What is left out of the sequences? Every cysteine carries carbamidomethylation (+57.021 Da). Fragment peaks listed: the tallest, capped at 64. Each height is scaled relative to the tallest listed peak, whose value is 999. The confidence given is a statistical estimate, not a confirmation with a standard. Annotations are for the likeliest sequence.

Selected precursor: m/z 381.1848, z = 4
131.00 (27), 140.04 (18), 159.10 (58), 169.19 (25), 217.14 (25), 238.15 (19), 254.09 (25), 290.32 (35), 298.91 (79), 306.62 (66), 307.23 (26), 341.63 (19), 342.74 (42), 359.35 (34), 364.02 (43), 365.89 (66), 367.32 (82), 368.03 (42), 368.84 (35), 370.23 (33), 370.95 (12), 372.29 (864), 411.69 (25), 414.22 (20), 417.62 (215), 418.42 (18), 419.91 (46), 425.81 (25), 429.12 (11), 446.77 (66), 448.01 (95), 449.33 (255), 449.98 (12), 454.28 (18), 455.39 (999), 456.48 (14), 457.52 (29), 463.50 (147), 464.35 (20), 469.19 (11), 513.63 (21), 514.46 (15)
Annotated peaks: y7²⁺ = 463.50; y10³⁺ +SHT = 417.62; y11³⁺ +L = 455.39; b2 +GT = 159.10; y11-H2O³⁺ = 449.33
Proposed peptides:
- GTLSHTPTDHHYR (99%)
PTMs: none; Formula: C65H96N22O21; Precursor error: -1.3 ppm; Explained intensity: 45%; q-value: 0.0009; Protein's organism: Trypanosoma brucei; Measured neutral mass: 1520.710 Da; Order not shown by the fragments: G1-T2, S4-T6, P7-R13

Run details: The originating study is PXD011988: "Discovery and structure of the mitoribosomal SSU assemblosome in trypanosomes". The material is from Trypanosoma brucei brucei TREU927. Conditions of this sample: strain: TREU927; material: affinity-purified mitoribosomal small subunit assembly intermediate. Proteins were proteolysed with trypsin. Measured on LTQ Orbitrap Elite. Fragments were measured at unit resolution, so match them within 0.5 m/z.